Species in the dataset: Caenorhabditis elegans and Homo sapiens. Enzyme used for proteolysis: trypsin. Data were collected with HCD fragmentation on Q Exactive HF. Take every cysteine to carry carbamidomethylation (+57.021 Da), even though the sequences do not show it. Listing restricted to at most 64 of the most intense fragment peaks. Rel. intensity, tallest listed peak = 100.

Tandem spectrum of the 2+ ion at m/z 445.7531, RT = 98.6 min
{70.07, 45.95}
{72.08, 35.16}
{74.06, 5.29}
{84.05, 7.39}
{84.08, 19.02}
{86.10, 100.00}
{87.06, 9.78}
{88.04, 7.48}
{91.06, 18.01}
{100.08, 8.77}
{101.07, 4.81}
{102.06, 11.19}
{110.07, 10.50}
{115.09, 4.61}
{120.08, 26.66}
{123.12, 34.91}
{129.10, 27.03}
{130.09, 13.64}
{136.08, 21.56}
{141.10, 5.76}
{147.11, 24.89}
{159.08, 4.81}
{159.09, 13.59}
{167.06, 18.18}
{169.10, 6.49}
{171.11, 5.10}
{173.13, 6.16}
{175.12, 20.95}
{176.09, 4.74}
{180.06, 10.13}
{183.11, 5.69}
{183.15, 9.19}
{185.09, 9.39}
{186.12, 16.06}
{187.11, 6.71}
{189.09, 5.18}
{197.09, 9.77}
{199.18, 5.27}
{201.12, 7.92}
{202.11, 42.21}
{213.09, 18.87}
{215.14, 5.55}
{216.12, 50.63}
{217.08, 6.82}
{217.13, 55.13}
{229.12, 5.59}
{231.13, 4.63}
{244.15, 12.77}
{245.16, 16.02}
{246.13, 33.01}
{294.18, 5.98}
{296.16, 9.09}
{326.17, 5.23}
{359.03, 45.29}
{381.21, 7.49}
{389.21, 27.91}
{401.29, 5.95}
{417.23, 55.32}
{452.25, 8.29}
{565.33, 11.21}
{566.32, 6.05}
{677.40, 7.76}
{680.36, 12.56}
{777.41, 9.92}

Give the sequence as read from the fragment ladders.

The precursor sits at m/z 445.7531 with charge 2+, so the neutral mass is 889.492 Da.

y ladder (C-terminus first), start = water + proton (19.018):
y1 147.11: +128.09 = K
y2 294.18: +147.07 = F
y3 381.21: +87.03 = S
y4 452.25: +71.04 = A
y5 565.33: +113.08 = L/I
y6 680.36: +115.03 = D
y7 777.41: +97.05 = P
From the last y ion to the whole peptide (MH+): 113.09 = L/I

Record: peptide LPDIASFK, matched; mass 889.491 Da, calculated. These steps cannot tell L from I.

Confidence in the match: confident, 99%
Peaks accounted for: y1 at 147.11, y2 at 294.18, y3 at 381.21, y4 at 452.25, y5 at 565.33, y6 at 680.36, y7 at 777.41, y7²⁺ at 389.21, b3 at 326.17, y1-H2O at 129.10, y1-NH3 at 130.09, a2 at 183.15, immonium P at 70.07, immonium K-NH3 at 84.08, immonium L/I at 86.10, immonium D at 88.04, immonium F at 120.08